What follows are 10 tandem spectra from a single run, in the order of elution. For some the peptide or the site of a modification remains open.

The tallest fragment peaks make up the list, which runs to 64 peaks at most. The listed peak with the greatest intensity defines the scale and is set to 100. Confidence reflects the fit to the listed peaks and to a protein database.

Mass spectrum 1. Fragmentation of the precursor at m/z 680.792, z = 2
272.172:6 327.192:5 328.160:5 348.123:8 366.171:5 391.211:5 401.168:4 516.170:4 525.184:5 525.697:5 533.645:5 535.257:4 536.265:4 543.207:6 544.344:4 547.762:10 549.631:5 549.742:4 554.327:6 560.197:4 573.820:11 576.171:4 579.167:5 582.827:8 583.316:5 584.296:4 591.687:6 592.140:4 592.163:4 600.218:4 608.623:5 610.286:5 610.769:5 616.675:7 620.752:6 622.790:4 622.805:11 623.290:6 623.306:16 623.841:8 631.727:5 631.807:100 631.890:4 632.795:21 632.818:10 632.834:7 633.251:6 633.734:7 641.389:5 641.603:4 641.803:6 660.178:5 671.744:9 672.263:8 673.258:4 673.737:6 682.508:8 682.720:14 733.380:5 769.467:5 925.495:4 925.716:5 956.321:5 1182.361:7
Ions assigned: {"544.344": "y5", "547.762": "y10^2", "592.140": "b5", "631.807": "precursor-H3PO4^2", "641.389": "y6", "769.467": "y7", "925.495": "y9-H3PO4"}
Putative peptide: S[Phospho]VASS[Phospho]QPAKPTK
How sure: low, 50%
Other possibilities: S[Phospho]VAS[Phospho]SQPAKPTK, very low, 35%
Organism: Homo sapiens

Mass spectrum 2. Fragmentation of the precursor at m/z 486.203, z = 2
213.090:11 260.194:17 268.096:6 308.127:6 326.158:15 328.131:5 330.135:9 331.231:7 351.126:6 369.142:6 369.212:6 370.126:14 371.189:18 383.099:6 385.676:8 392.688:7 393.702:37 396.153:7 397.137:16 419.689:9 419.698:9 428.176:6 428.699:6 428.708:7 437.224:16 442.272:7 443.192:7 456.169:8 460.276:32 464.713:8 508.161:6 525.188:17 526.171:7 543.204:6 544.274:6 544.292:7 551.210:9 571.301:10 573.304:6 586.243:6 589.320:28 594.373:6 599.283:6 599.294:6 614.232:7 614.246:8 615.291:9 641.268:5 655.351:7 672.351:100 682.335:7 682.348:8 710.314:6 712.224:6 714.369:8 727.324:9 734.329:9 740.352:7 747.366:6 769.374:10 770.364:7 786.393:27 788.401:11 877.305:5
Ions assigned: {"260.194": "y2", "331.231": "y3", "383.099": "b3", "393.702": "y7-H2O^2", "437.224": "precursor-H3PO4^2", "442.272": "y4-H2O", "460.276": "y4", "543.204": "b5-H3PO4", "571.301": "y5-H2O", "589.320": "y5", "614.246": "b6-H3PO4", "672.351": "y6-H2O", "712.224": "b6", "727.324": "b7-H3PO4", "786.393": "y7-H2O"}
Putative peptide: S[Phospho]NTEEALK
How sure: low, 50%
Other possibilities: SNT[Phospho]EEALK, low, 50%
Organism: Homo sapiens

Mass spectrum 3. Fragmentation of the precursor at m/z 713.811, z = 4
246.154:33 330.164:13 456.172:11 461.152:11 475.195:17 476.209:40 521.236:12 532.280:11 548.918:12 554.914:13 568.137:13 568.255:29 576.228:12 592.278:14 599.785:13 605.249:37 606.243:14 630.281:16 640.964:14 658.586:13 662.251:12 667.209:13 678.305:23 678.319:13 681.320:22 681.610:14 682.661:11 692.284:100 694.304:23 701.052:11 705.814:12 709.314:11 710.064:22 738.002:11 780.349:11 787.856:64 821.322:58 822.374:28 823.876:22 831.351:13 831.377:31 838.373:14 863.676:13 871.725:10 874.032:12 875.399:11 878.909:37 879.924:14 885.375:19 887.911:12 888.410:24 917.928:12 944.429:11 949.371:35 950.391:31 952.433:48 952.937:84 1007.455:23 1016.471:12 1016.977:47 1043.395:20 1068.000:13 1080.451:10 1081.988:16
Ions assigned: {"246.154": "y2", "330.164": "SLE internal", "461.152": "ESED internal", "475.195": "y8^2", "476.209": "y4", "568.255": "b9^2", "592.278": "b15^3", "605.249": "y5", "692.284": "y6", "709.314": "precursor-H2O^4", "787.856": "b13^2", "821.322": "y7", "822.374": "b14-H2O^2", "831.351": "b21^3", "831.377": "b14^2", "878.909": "b15-H2O^2", "887.911": "b15^2", "888.410": "b15^2+i", "949.371": "y8", "952.433": "b16^2", "952.937": "b16^2+i", "1007.455": "b17-H2O^2", "1016.471": "b17^2"}
Putative peptide: TVC[Carbamidomethyl]TRPPRS[Phospho]PNEVSLEQESEDDAR
How sure: low, 45%
Other possibilities: T[Phospho]VC[Carbamidomethyl]TRPPRSPNEVSLEQESEDDAR, very low, 35%; TVC[Carbamidomethyl]T[Phospho]RPPRSPNEVSLEQESEDDAR, very low, 10%
Organism: Homo sapiens

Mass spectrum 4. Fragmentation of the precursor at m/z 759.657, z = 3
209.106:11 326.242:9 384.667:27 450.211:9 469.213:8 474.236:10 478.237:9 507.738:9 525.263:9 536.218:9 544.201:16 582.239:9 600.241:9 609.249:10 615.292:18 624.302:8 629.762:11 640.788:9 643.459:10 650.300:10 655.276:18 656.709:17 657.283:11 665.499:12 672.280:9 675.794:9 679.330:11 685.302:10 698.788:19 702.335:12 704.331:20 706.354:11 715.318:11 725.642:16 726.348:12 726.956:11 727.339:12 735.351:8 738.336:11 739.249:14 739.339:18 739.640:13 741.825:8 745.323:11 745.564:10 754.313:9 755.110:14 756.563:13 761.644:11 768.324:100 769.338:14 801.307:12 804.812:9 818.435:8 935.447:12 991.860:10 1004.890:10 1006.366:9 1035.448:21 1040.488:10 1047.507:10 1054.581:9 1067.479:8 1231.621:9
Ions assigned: {"209.106": "b2", "384.667": "y6^2", "582.239": "y4-H2O", "600.241": "y4", "655.276": "b11^2", "698.788": "b12^2", "704.331": "y6-CH4SO", "706.354": "b13-H3PO4^2", "768.324": "y6"}
Putative peptide: AHESVVKS[Phospho]EDFSLPAYM[Oxidation]DR
How sure: very low, 35%
Other possibilities: AHESVVKSEDFS[Phospho]LPAYM[Oxidation]DR, very low, 30%; AHES[Phospho]VVKSEDFSLPAYM[Oxidation]DR, very low, 25%
Organism: Homo sapiens

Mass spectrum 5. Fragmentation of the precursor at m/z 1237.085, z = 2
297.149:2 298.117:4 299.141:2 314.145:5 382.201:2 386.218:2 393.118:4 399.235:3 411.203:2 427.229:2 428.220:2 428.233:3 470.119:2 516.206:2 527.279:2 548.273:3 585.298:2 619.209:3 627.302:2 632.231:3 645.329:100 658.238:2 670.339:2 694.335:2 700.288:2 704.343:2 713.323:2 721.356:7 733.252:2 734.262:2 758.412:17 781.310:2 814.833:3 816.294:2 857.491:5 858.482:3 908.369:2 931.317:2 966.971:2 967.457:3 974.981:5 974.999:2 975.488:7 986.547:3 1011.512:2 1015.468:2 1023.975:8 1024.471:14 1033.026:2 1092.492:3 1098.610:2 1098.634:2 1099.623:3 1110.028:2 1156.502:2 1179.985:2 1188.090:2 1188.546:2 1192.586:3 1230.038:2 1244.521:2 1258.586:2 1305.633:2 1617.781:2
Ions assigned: {"314.145": "b3", "386.218": "y3-H2O", "393.118": "PQS[Phospho] internal", "399.235": "a4", "427.229": "b4", "548.273": "y5", "619.209": "PQS[Phospho]PE internal", "645.329": "y6", "721.356": "b7-H3PO4", "733.252": "PQS[Phospho]PEN internal", "758.412": "y7", "857.491": "y8", "974.981": "y18-H3PO4^2", "975.488": "y18-H3PO4^2+i", "1015.468": "y18-NH3^2", "1023.975": "y18^2", "1024.471": "y18^2+i", "1098.634": "y10", "1188.090": "precursor-H3PO4^2", "1617.781": "b15-H3PO4"}
Putative peptide: AQNLPQS[Phospho]PENTDLQVIPGSQTR
How sure: medium, 75%
Other possibilities: AQNLPQSPENT[Phospho]DLQVIPGSQTR, very low, 15%
Organism: Homo sapiens

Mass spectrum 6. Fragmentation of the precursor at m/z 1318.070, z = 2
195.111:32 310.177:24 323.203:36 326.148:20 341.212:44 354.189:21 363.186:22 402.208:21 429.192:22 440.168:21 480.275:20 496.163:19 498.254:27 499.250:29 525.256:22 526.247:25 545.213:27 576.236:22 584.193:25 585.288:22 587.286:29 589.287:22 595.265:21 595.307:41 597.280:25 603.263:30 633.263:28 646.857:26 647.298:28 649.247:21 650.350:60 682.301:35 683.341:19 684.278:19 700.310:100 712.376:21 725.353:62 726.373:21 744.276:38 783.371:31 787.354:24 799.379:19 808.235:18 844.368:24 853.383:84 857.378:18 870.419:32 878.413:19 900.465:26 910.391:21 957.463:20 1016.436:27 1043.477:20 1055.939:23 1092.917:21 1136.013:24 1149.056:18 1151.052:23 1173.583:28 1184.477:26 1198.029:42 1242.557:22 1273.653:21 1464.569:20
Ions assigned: {"310.177": "y2", "480.275": "y4", "498.254": "PASLE internal", "595.307": "y5", "682.301": "b7-H2O", "700.310": "b7", "799.379": "b8", "853.383": "y7", "870.419": "b9", "957.463": "b10", "1242.557": "b13-NH3"}
Putative peptide: DSPASLEVASSQSS[Phospho]ENLEEDAVYK
How sure: low, 50%
Other possibilities: DSPASLEVASSQS[Phospho]SENLEEDAVYK, very low, 25%; DSPASLEVASS[Phospho]QSSENLEEDAVYK, very low, 5%; DSPASLEVAS[Phospho]SQSSENLEEDAVYK, very low, 5%
Organism: Homo sapiens

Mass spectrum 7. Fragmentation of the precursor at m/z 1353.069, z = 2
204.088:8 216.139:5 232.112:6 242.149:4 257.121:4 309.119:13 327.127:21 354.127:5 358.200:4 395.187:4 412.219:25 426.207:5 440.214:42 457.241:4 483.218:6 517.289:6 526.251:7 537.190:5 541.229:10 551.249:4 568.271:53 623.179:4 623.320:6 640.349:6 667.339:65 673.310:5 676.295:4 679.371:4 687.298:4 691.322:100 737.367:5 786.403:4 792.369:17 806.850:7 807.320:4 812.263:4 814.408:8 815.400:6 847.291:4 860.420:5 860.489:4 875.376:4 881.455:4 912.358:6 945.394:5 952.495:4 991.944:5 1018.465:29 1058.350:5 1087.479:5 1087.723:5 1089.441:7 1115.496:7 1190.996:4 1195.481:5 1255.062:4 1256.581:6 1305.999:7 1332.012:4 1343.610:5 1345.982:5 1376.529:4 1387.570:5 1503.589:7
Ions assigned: {"242.149": "QI internal", "327.127": "b3-NH3", "440.214": "b4-NH3", "457.241": "b4", "568.271": "b5-NH3", "667.339": "b6-NH3", "673.310": "y7-H2O", "691.322": "y7", "792.369": "y8", "807.320": "y16-NH3^2", "814.408": "b7-NH3", "1018.465": "y10", "1087.479": "y11-H3PO4", "1115.496": "b10-NH3", "1387.570": "y13"}
Putative peptide: QSQIQVFEDGADTTS[Phospho]PETPDSSASK
How sure: fairly high, 85%
Explained intensity: 57%
Organism: Homo sapiens

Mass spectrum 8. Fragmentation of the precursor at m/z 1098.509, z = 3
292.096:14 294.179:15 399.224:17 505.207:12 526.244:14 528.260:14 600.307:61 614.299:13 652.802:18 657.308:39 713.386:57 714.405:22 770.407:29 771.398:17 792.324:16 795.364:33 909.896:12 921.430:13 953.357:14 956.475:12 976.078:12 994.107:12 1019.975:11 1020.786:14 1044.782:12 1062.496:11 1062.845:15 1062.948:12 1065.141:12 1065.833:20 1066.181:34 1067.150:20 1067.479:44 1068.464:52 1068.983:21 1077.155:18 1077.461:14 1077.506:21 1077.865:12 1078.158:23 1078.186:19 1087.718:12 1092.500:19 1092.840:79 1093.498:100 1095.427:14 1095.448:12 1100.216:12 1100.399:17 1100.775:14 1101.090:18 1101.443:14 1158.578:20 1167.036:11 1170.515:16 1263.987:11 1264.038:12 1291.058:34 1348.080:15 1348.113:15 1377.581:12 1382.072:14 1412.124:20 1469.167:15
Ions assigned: {"294.179": "b3-CH4SO", "399.224": "PLST internal", "528.260": "PLSTE internal", "600.307": "b5", "713.386": "b6", "770.407": "b7", "792.324": "y7", "956.475": "b9", "1065.833": "precursor-H3PO4^3", "1068.464": "y19^2", "1092.500": "precursor-H2O^3", "1092.840": "precursor-NH3^3", "1093.498": "b20-NH3^2", "1158.578": "b11", "1170.515": "y11-H2O", "1291.058": "y24^2", "1412.124": "y26^2"}
Putative peptide: M[Oxidation]PLLELGGETTPPLSTERS[Phospho]PEAVGSEC[Carbamidomethyl]PSR
How sure: low, 40%
Other possibilities: M[Oxidation]PLLELGGETTPPLSTERSPEAVGS[Phospho]EC[Carbamidomethyl]PSR, very low, 5%; M[Oxidation]PLLELGGETTPPLS[Phospho]TERSPEAVGSEC[Carbamidomethyl]PSR, very low, 5%; M[Oxidation]PLLELGGETTPPLSTERSPEAVGSEC[Carbamidomethyl]PS[Phospho]R, very low, 5%

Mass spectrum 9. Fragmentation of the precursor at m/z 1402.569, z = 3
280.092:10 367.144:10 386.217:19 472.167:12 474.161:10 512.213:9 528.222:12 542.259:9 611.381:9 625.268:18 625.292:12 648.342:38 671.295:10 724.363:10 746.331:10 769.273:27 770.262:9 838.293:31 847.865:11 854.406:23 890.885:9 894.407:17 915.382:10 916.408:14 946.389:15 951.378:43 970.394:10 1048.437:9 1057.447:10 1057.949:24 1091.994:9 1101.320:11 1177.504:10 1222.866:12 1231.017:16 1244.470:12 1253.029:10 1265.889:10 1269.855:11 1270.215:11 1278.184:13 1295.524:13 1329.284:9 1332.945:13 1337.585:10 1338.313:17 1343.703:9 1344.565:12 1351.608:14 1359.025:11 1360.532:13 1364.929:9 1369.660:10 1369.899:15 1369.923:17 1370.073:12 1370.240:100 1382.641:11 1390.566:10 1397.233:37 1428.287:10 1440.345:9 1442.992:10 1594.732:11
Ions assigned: {"386.217": "y3", "542.259": "b6-H3PO4", "648.342": "y5", "671.295": "b7-H3PO4", "769.273": "b7", "838.293": "b8-H3PO4", "894.407": "y7", "915.382": "y16^2", "951.378": "b9-H3PO4", "1048.437": "b10-H3PO4", "1231.017": "y22^2", "1295.524": "y23^2", "1369.899": "precursor-H3PO4^3"}
Putative peptide: S[Phospho]QSASVES[Phospho]IPEVLEEC[Carbamidomethyl]TSPADHSDSASVHDMDYVNPR
How sure: medium, 75%
Other possibilities: SQS[Phospho]ASVES[Phospho]IPEVLEEC[Carbamidomethyl]TSPADHSDSASVHDMDYVNPR, very low, 5%; SQSAS[Phospho]VES[Phospho]IPEVLEEC[Carbamidomethyl]TSPADHSDSASVHDMDYVNPR, very low, 5%
Organism: Homo sapiens

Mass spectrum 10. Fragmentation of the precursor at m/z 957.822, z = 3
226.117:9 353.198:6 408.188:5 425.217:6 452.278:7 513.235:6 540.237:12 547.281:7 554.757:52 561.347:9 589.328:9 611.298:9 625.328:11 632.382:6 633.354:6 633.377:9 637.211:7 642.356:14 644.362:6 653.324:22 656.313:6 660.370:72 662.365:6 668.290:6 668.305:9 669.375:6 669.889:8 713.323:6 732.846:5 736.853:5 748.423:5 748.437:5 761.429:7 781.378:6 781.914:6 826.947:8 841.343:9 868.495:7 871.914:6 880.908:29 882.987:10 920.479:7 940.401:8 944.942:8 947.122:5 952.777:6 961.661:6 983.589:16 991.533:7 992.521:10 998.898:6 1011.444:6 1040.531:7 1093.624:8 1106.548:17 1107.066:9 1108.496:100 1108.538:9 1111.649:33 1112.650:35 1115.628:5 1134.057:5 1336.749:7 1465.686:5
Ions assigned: {"226.117": "QP internal", "554.757": "y11^2", "589.328": "b6", "611.298": "y12^2", "642.356": "b7-H2O", "660.370": "b7", "732.846": "y15^2", "841.343": "y8", "871.914": "y19-H2O^2", "880.908": "y19^2", "940.401": "y9", "944.942": "y20^2", "983.589": "b10", "1011.444": "y10", "1093.624": "b11-H2O", "1106.548": "y23^2", "1108.496": "y11", "1111.649": "b11", "1112.650": "b11+i", "1336.749": "b14"}
Putative peptide: LFAGSLAPLLQPGAAGGEIPAVQASSGS[Phospho]PK
How sure: low, 55%
Other possibilities: LFAGSLAPLLQPGAAGGEIPAVQAS[Phospho]SGSPK, very low, 20%; LFAGSLAPLLQPGAAGGEIPAVQASS[Phospho]GSPK, very low, 15%
Organism: Homo sapiens

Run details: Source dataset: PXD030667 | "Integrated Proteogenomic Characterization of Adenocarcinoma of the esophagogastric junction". In terms of species, the sample is from Homo sapiens. Tissue ground in liquid nitrogen, Triton X-100 lysis, TCA precipitation, trypsin digestion; IMAC phosphopeptide enrichment for phosphoproteome; nanoElute nanoLC on 25 cm C18 column, timsTOF Pro in PASEF mode. Protease: trypsin.